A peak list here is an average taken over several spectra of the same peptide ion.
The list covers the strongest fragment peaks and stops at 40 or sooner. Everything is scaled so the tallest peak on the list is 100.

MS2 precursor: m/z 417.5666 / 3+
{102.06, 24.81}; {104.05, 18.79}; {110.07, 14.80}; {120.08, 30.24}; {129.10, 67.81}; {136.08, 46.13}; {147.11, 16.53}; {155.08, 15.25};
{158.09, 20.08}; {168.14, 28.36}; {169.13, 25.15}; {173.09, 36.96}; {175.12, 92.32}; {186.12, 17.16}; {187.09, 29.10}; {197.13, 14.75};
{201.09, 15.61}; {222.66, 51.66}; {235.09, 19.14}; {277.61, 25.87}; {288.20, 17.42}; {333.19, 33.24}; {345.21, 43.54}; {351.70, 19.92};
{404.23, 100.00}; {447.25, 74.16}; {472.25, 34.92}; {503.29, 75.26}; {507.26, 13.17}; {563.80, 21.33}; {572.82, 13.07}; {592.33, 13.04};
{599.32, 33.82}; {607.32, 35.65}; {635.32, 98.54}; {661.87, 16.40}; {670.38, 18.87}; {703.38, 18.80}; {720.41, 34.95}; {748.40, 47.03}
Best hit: SREVYIVATGR (prob. 99%)
PTMs: none
Monoisotopic mass: 1249.6779 Da
Bonds covered: 6 of 10
Organism: Escherichia coli
Fragment matches:
102.06	immonium E
136.08	immonium Y
155.08	int AT-H2O
158.09	y1-NH3
173.09	int AT
175.12	y1
333.19	y3
404.23	y4
472.25	b4
503.29	y5
607.32	a5
635.32	b5
720.41	a6
748.40	b6

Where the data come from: Sample origin: Escherichia coli. Fragmentation method: HCD.